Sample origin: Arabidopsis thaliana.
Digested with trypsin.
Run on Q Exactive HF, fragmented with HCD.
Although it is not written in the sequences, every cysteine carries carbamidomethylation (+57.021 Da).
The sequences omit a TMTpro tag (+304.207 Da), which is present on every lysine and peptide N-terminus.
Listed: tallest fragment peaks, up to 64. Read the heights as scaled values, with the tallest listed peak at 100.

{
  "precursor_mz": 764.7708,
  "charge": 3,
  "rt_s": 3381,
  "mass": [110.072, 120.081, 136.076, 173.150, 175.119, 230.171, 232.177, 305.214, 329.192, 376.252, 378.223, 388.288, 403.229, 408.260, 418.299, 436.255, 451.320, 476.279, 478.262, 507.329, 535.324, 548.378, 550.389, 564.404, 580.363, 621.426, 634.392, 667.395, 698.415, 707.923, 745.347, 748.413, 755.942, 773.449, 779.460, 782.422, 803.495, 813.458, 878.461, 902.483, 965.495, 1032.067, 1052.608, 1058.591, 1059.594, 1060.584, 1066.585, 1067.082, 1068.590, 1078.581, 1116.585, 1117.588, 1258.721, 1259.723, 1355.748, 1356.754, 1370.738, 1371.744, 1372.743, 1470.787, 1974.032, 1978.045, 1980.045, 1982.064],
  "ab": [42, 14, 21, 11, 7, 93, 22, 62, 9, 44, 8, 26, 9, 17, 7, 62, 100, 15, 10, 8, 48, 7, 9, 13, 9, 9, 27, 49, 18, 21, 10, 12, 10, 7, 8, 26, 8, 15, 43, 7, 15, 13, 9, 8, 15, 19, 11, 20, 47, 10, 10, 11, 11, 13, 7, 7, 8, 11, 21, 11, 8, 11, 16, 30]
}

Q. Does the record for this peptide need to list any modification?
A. No modifications to list.

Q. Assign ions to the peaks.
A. y1 +K = 451.320, y2 +E = 580.363, y3 +S = 667.395, y4 +D = 782.422, y7++ +SLK = 707.923, b1 +M = 436.255, b2 +V = 535.324, b3 +V = 634.392, b5 +ED = 878.461, b6 +S = 965.495, b7 +L = 1078.581, b8++ +K = 755.942, b9++ +D = 813.458, a1 = 408.260, a2 = 507.329, tag ion = 305.214

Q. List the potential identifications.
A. MVVEDSLKDSEK
Match probability: 0.99
Runners-up: none

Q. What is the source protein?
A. Peroxisomal and mitochondrial division factor 2 (PMD2, Q9SHJ6), residues 235 to 246 (shared; other genes: 3).

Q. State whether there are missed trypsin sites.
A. Yes: after K8 (1 in all).

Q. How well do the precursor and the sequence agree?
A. Referenced to the computed m/z of 764.7694, the error is +1.8 ppm.